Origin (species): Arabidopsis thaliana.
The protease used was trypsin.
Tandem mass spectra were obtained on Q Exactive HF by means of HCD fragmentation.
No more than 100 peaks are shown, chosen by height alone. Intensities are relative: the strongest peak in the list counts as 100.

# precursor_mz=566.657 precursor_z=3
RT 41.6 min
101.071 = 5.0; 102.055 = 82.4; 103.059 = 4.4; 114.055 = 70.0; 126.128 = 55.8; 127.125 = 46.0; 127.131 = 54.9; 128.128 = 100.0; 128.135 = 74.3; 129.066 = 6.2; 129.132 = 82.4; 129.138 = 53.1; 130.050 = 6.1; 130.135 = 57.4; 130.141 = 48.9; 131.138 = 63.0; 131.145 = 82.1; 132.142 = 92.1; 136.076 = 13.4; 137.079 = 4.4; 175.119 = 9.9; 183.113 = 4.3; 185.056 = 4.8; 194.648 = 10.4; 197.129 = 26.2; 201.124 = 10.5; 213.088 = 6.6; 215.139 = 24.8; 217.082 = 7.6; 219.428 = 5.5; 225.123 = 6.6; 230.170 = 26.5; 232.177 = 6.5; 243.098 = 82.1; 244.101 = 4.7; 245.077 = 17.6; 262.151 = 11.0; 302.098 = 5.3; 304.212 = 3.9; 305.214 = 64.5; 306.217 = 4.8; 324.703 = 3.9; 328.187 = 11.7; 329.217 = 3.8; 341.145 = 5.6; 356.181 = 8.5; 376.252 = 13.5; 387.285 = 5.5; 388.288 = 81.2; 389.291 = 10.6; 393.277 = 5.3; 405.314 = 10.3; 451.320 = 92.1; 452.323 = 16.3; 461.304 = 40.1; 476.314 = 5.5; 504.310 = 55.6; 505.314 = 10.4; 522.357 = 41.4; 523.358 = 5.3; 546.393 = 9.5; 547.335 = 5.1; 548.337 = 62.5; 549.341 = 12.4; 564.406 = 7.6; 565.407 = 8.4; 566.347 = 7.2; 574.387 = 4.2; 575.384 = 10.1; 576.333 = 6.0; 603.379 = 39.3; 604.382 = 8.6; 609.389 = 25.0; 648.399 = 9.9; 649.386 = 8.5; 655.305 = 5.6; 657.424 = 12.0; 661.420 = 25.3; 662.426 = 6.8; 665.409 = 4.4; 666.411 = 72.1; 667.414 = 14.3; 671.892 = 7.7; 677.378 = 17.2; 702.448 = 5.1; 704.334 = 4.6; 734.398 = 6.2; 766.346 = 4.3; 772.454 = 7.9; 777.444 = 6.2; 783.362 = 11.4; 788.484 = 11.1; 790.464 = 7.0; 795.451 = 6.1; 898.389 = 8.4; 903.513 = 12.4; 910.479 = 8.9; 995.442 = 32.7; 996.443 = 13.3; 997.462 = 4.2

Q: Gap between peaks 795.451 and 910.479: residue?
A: The step is 115.028; aspartate (D) has residue mass 115.027 and matches it.

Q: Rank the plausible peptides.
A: {"(ac)-AEIK(tmtpro)DEGSAK(tmtpro)": "confident, 99%"}

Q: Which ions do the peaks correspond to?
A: 128.128 [tag reporter]; 132.142 [tag reporter]; 451.320 [y1]; 129.132 [tag reporter]; 102.055 [imm E]; 131.145 [tag reporter]; 243.098 [b2]; 128.135 [tag reporter]; 666.411 [y4]; 114.055 [b1]; 305.214 [cleaved tag]; 131.138 [tag reporter]; 130.135 [tag reporter]; 126.128 [tag reporter]; 127.131 [tag reporter]; 129.138 [tag reporter]; 130.141 [tag reporter]; 127.125 [tag reporter]; 522.357 [y2]; 661.420 [int IK(tmtpro)D]; 609.389 [y3]; 677.378 [int K(tmtpro)DE]; 452.323 [y1 M+1]; 667.414 [y4 M+1]; 903.513 [b5]; 328.187 [a3]; 788.484 [b4]; 648.399 [y4-H2O]; 910.479 [y6]; 649.386 [y4-NH3]; 356.181 [b3]; 671.892 [y7++]; 790.464 [int EIK(tmtpro)D]; 662.426 [int IK(tmtpro)D M+1]; 777.444 [y5-H2O]; 734.398 [int K(tmtpro)DEG]; 795.451 [y5]; 523.358 [y2 M+1]; 302.098 [int DEG]; 306.217 [cleaved tag M+1]; 244.101 [b2 M+1]; 103.059 [imm E M+1]; 324.703 [y4-H2O++]
Probably mixed in: (tmtpro)-AQVVPDQYTESR, 3+, precursor 566.30. Ions: 175.119 [y1]; 262.151 [y2]; 504.310 [b2]; 603.379 [b3]; 655.305 [y5]; 702.448 [b4]; 783.362 [y6]; 898.389 [y7]; 995.442 [y8]